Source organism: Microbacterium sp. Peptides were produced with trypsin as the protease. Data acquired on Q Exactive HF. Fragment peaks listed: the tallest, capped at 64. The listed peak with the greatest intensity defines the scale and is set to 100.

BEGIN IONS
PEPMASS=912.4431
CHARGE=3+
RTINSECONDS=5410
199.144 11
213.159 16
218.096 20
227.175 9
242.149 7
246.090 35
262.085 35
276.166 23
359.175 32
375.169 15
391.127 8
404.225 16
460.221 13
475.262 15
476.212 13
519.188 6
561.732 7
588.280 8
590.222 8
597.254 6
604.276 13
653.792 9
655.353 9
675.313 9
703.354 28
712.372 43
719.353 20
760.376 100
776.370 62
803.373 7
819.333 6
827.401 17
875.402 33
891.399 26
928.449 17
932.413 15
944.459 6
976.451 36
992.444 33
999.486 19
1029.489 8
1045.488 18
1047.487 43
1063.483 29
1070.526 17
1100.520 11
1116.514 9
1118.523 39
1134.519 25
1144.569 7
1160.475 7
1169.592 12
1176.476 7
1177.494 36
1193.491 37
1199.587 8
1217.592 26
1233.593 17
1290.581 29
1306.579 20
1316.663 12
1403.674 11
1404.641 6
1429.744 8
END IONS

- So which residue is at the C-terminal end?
  It is arginine (R).

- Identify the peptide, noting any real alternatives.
  NM(ox)ITGAAQM(ox)DGAILVVAATDGPMAQTR
Confidence: 99%

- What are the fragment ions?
  y2 +TR 276.166 | y3 +Q 404.225 | y4 +A 475.262 | y6 +PM 703.354 | y7 +G 760.376 | y8 +D 875.402 | y9 +T 976.451 | y10 +A 1047.487 | y11 +A 1118.523 | y12 +V 1217.592 | y13 +V 1316.663 | y14 +L 1429.744 | b2 +NM(ox) 262.085 | b3 +I 375.169 | b4 +T 476.212 | b6 +GA 604.276 | b7 +A 675.313 | b8 +Q 803.373 | b12 1193.491 | b13 +I 1306.579 | y11-H2O 1100.520 | y12-H2O 1199.587 | int. VV 199.144 | int. LV 213.159 | int. IL 227.175 | int. GAI 242.149 | int. QM(ox)D 391.127

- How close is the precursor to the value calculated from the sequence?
  theoretical_mz=912.4436; error=-0.5 ppm.

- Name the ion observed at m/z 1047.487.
  Peak m/z 1047.487 -> y10: the last 10 residues (ATDGPMAQTR), charge 1+.